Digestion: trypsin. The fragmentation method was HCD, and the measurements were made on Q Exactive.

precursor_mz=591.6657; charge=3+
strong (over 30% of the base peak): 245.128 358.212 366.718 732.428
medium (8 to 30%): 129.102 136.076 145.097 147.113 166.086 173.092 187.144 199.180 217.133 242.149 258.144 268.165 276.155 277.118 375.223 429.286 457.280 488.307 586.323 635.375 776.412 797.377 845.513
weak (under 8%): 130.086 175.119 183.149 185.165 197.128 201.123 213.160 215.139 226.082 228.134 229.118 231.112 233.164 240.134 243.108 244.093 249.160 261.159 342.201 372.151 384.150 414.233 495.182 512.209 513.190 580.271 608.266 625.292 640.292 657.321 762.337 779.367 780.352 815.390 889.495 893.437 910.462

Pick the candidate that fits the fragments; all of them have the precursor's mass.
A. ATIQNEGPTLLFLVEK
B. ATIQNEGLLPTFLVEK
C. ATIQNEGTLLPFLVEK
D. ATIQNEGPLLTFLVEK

Option C.

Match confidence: 99%
Fragment matches:
129.102	y1-H2O
130.086	y1-NH3
145.097	a2
147.113	y1
173.092	b2
185.165	int. LV-CO
187.144	int. TI-CO
197.128	int. TI-H2O
201.123	int. VE-CO
213.160	int. LV
215.139	int. TI
217.133	int. PF-CO
226.082	int. NE-H2O
229.118	int. VE
233.164	int. FL-CO
242.149	int. IQ
243.108	int. QN
244.093	int. NE
245.128	int. PF
258.144	y2-H2O
261.159	int. FL
268.165	b3-H2O
276.155	y2
342.201	int. LVE
358.212	int. LPF
366.718	y6++
372.151	int. QNE
375.223	y3
414.233	b4
457.280	int. PFLV
488.307	y4
586.323	int. PFLVE
635.375	y5
640.292	b6-NH3
657.321	b6
732.428	y6
797.377	b8-H2O
815.390	b8
845.513	y7
910.462	b9-H2O